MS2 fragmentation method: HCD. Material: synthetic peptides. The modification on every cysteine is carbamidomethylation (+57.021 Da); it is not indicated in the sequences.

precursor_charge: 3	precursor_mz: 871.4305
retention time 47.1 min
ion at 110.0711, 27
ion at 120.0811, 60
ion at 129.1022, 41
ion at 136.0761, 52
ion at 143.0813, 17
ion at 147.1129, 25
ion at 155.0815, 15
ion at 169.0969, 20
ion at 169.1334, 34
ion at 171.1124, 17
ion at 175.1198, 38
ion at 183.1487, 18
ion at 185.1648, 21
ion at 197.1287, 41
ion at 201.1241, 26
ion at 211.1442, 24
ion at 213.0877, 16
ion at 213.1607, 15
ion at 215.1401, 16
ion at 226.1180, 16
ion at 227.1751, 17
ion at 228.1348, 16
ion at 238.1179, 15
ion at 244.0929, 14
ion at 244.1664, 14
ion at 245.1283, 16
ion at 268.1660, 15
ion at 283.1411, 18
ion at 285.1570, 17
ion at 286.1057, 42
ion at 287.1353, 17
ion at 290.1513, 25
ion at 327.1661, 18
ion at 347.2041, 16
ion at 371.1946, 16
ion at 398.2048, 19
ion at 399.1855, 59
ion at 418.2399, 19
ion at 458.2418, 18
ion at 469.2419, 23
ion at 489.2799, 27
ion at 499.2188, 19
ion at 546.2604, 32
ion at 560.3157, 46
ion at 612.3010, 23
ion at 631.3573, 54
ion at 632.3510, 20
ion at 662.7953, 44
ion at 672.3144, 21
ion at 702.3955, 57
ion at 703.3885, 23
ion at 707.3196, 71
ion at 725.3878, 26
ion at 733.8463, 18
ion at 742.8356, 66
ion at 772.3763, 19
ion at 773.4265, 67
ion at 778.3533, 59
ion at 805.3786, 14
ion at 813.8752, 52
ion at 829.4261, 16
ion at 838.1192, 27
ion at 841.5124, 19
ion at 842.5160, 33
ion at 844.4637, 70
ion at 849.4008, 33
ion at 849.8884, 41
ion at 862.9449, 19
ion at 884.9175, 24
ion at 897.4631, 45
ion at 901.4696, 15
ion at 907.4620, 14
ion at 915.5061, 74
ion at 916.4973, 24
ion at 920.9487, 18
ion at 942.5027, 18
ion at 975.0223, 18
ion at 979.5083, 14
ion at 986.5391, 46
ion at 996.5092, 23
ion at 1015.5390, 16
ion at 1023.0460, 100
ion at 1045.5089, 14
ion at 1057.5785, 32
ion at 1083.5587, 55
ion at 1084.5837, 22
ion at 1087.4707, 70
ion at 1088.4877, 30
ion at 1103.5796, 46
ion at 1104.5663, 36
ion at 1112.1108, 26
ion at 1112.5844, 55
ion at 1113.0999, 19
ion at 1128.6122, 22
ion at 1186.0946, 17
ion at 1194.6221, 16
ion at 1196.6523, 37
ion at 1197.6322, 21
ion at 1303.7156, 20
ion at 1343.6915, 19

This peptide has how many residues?
Residues: 29.

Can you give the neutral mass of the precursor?
Applying (m/z − 1.00728) × 3 yields 2611.270 Da.

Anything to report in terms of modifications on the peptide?
None.

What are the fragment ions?
175.1198 [y1], 347.2041 [y3], 418.2399 [y4], 489.2799 [y5], 560.3157 [y6], 631.3573 [y7], 702.3955 [y8], 773.4265 [y9], 844.4637 [y10], 915.5061 [y11], 986.5391 [y12], 1057.5785 [y13], 1128.6122 [y14], 1087.4707 [b10], 707.3196 [b14^2], 742.8356 [b15^2], 778.3533 [b16^2], 813.8752 [b17^2], 849.4008 [b18^2], 884.9175 [b19^2], 169.0969 [b2-NH3], 662.7953 [b13-H2O^2], 733.8463 [b15-H2O^2], 285.1570 [int. AAAA], 327.1661 [int. PSAA], 398.2048 [int. PSAAA], 469.2419 [int. PSAAAA]

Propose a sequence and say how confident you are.
KGSPCGEEELPSAAAAAAAAAAAAAATAR
Match confidence: 99%
Also possible: none in contention

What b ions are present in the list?
b10, b14, b15, b16, b17, b18 and b19.

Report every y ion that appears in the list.
y1, y3, y4, y5, y6, y7, y8, y9, y10, y11, y12, y13 and y14.